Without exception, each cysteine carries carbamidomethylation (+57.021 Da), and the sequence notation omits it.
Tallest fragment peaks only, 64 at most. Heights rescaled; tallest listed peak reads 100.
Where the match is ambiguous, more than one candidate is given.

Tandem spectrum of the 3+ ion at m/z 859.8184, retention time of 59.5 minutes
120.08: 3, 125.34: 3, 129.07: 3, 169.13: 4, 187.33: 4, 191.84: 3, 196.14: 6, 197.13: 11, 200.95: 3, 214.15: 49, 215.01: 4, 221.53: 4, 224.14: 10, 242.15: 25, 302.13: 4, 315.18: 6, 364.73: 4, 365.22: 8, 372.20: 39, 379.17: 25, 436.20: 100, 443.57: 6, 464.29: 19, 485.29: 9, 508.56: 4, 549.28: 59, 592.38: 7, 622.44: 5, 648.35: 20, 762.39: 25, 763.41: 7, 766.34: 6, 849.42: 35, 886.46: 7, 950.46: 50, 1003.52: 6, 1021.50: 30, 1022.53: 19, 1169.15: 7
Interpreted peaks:
y3: 379.17
y4: 436.20
y5: 549.28
y6: 648.35
y7: 762.39
y8: 849.42
y9: 950.46
y10: 1021.50
b2: 242.15
y3-CH4SO: 315.18
y4-CH4SO: 372.20
b2-H2O: 224.14
a2: 214.15
ATE internal: 302.13
PPAV internal: 365.22
PPAVV internal: 464.29
PPAVVK internal: 592.38
Putative peptide: QIPPAVVKPLIVATEATSNVLGGM(+15.99)R (90%)
PTMs: oxidation on M24
Formula: C114H197N31O34S
Intensity explained: 80%
Bonds covered: 9 of 24
Taxon: Homo sapiens

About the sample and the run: Derived from Homo sapiens. The digesting enzyme was trypsin. The peptide ions were fragmented by HCD.